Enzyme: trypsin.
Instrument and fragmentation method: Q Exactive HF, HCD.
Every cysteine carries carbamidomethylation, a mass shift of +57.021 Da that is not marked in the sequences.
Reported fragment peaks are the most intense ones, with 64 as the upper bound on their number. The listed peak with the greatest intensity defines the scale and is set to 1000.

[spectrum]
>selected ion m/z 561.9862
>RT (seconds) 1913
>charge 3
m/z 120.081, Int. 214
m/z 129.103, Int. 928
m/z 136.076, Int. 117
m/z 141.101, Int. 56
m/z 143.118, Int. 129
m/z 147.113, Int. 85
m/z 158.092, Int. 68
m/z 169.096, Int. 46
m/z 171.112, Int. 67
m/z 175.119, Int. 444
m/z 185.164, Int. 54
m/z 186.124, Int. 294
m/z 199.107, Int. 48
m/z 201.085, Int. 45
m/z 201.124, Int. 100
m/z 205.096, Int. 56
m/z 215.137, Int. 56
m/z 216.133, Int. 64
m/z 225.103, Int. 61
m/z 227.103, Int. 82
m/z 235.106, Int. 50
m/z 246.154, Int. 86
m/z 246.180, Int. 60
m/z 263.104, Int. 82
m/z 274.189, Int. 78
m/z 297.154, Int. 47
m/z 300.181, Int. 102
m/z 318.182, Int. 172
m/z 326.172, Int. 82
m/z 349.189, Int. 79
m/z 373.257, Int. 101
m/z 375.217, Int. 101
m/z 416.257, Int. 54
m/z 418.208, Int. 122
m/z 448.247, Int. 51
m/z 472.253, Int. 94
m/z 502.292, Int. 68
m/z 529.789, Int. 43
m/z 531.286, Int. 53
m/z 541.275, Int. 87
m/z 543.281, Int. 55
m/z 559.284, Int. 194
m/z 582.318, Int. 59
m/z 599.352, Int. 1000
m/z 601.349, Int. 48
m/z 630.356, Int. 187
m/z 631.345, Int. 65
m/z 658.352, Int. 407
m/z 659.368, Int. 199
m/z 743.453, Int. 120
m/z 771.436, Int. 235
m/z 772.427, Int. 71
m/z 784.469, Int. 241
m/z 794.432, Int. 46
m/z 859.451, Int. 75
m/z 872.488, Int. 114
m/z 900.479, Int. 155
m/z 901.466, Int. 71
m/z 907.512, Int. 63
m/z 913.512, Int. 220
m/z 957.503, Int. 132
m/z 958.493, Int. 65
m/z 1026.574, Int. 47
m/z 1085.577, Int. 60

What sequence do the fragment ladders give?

From precursor m/z 561.9862 and charge 3+, the neutral mass comes to 1682.937 Da.

The y series is read from the C-terminus and starts from water plus a proton (19.018):
y1 175.119: +156.101 = R
y2 274.189: +99.070 = V
y3 373.257: +99.068 = V
y5 599.352: +226.095 = a gap that fits E + P (order open)
y7 784.469: +185.117 = a gap that fits G + K (order open)
y8 913.512: +129.043 = E
Between the last y ion and the whole peptide (MH+): 770.43 = a stretch of undetermined residues

b ladder, read from the N-terminal end, beginning with a proton (1.007):
b 472.253: +471.246 = a stretch of undetermined residues
b 559.284: +87.031 = S
b 658.352: +99.068 = V
b 771.436: +113.084 = L/I
b 900.479: +129.043 = E
b 957.503: +57.024 = G

From b 957.503, y 599.352 and the neutral mass: 128.10 = K

So far the sequence reads {471.246}SVLEGK{226.095}VVR, with masses in place of the unread parts. L is written for L/I.

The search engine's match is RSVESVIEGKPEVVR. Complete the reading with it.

Gap 471.246 -> RSVE (471.244)
Gap 226.095 -> PE (226.095)
Calculated mass 1682.932 Da; observed 1682.937 Da.

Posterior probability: 99%
Peaks accounted for:
m/z 158.092: y1-NH3
m/z 175.119: y1
m/z 186.124: GK internal
m/z 199.107: PE-CO internal
m/z 227.103: PE internal
m/z 274.189: y2
m/z 300.181: y5^2+
m/z 326.172: PEV internal
m/z 373.257: y3
m/z 472.253: b4
m/z 531.286: a5
m/z 541.275: b5-H2O
m/z 559.284: b5
m/z 599.352: y5
m/z 630.356: a6
m/z 658.352: b6
m/z 771.436: b7
m/z 784.469: y7
m/z 872.488: a8
m/z 900.479: b8
m/z 913.512: y8
m/z 957.503: b9